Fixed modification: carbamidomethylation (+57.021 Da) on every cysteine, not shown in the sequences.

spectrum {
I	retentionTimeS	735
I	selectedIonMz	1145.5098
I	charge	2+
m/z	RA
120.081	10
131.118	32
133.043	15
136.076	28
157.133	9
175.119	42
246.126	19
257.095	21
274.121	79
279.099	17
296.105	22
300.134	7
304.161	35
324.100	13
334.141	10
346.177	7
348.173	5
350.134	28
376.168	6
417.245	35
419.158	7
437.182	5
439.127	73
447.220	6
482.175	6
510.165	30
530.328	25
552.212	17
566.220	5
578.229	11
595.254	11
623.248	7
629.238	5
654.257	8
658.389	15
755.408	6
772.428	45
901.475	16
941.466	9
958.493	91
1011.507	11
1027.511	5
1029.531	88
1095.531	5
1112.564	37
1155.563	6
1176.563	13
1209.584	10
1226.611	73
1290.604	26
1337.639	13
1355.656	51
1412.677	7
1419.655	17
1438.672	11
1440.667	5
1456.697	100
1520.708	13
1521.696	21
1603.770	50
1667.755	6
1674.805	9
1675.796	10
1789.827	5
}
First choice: LCYDAFTENM(+15.99)AGENQLLER
Reliability: very high, 99%
Calculated monoisotopic mass: 2289.0042 Da
Precursor error: +0.4 ppm
Share of listed intensity explained: 84%
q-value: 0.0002
Precursor neutral mass: 2289.005 Da
Explained peaks: {"Imm-F": 120.081, "Imm-C(cam)": 133.043, "Imm-Y": 136.076, "y1": 175.119, "a2": 246.126, "b2": 274.121, "int(YD)": 279.099, "int(CY-CO)": 296.105, "y2": 304.161, "int(CY)": 324.100, "int(DAF)": 334.141, "int(YDA)": 350.134, "y3": 417.245, "b3": 437.182, "int(CYD)": 439.127, "int(CYDA)": 510.165, "y4": 530.328, "b4": 552.212, "a5": 595.254, "b5": 623.248, "y5": 658.389, "y6-NH3": 755.408, "y6": 772.428, "y7": 901.475, "y8-NH3": 941.466, "y8": 958.493, "y9": 1029.531, "y10-CH4SO": 1112.564, "y10": 1176.563, "y11-CH4SO": 1226.611, "y11": 1290.604, "y12-CH4SO": 1355.656, "y12": 1419.655, "y13-CH4SO": 1456.697, "y13": 1520.708, "y14-CH4SO": 1603.770, "y14": 1667.755, "y15-CH4SO": 1674.805, "y15-CH4SO isotope": 1675.796, "y16-CH4SO": 1789.827}

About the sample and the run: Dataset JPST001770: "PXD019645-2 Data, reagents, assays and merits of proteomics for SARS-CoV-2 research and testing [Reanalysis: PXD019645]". Protease for the digest: trypsin. Source instrument: Orbitrap Fusion Lumos.